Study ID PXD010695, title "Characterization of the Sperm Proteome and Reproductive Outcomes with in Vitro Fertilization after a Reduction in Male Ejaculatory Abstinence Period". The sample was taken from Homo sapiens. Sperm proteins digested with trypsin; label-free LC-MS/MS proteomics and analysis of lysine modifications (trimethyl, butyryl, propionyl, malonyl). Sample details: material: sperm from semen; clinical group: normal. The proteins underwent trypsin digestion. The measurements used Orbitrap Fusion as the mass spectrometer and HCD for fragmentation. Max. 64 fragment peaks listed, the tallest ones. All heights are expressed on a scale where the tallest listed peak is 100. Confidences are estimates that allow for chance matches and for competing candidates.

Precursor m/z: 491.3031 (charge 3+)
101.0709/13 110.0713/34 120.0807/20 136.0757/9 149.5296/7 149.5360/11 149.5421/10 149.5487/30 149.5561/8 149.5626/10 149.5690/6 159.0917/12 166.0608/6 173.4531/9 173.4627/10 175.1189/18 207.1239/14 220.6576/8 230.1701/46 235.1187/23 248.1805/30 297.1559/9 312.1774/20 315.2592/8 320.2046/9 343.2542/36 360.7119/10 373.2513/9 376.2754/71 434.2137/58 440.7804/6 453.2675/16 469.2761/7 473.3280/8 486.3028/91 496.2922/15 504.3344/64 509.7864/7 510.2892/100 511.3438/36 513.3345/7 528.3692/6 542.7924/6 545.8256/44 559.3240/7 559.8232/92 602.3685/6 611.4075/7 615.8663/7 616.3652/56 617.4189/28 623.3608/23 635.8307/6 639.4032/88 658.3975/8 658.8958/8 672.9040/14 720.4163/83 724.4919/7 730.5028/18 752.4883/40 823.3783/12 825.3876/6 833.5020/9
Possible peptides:
1. [TMT6plex]-IPAQLPHPLTR, almost certain
Modifications: a TMT 6/10/11-plex tag on the N-terminus; Explained intensity: 38%; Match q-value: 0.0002; Stretches of unproven order: P2-A3, P8-T10
Peak assignments:
486.3028	y4+
639.4032	b4+
720.4163	y6+
230.1701	tag ion
752.4883	b5+
343.2542	b1+
511.3438	b3+
110.0713	Imm-H
623.3608	y5+
175.1189	y1+
101.0709	Imm-Q
360.7119	y6++
297.1559	PAQ internal
833.5020	y7+
315.2592	a1+
724.4919	a5+
611.4075	a4+
469.2761	y4-NH3+